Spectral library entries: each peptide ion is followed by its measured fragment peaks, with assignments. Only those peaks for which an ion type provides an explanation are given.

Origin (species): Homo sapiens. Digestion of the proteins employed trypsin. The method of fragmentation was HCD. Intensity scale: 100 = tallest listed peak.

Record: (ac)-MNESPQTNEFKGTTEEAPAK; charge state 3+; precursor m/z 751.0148
1522.731 : 6 y14
1421.705 : 5 y13
1039.501 : 7 y19 2+
1031.541 : 11 y10
1030.975 : 4 y19-NH3 2+
982.467 : 9 y18 2+
973.463 : 5 y18-H2O 2+
917.948 : 63 y17 2+
908.942 : 9 y17-H2O 2+
903.447 : 24 y9
874.433 : 100 y16 2+
865.926 : 15 y16-NH3 2+
865.426 : 9 y16-H2O 2+
846.420 : 6 y8
825.910 : 8 y15 2+
817.902 : 6 y15-NH3 2+ 13C
817.393 : 5 y15-NH3 2+
816.903 : 4 y15-H2O 2+
762.378 : 13 y14 2+ 13C
761.875 : 13 y14 2+
745.369 : 10 y7
711.351 : 5 y13 2+
644.325 : 4 y6
589.808 : 5 y11 2+
570.255 : 6 internal PQTNE
516.278 : 5 y10 2+
515.287 : 5 y5
504.177 : 8 b4
487.149 : 5 b4-NH3
417.146 : 23 b3
389.150 : 4 a3
386.241 : 18 y4
331.126 : 14 internal NES
327.167 : 4 internal PQT
315.204 : 45 y3
313.116 : 6 internal NES-H2O
288.102 : 35 b2
244.094 : 53 internal NE
226.119 : 12 internal PQ
226.083 : 19 internal NE-H2O
218.151 : 4 y2
216.099 : 14 internal TN
174.059 : 34 b1
147.114 : 9 y1
146.064 : 24 a1
129.103 : 10 y1-H2O
Assignment confidence: firm